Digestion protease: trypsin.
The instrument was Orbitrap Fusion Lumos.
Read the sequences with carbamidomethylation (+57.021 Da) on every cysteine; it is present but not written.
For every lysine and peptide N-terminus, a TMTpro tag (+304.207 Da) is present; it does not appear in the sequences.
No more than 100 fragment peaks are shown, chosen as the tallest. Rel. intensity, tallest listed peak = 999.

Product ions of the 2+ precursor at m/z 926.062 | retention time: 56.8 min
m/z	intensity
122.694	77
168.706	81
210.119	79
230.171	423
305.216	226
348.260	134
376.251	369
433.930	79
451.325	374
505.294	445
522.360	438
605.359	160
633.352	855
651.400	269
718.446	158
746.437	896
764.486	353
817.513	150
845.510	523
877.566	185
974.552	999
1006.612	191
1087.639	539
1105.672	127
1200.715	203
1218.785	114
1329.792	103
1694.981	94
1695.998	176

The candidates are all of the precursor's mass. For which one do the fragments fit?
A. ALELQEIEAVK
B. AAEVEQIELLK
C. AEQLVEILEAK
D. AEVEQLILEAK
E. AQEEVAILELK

Answer: C (AEQLVEILEAK). Looking at matched b and y ions, we get 2 for A, 2 for B, 15 for C, 10 for D and 4 for E.

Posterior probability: 0.99
Fragment assignments:
whole tag	305.216
a1	348.260
b1	376.251
y1	451.325
b2	505.294
y2	522.360
a3	605.359
b3	633.352
y3	651.400
a4	718.446
b4	746.437
y4	764.486
a5	817.513
b5	845.510
y5	877.566
b6	974.552
y6	1006.612
b7	1087.639
y7	1105.672
b8	1200.715
y9-NH3	1329.792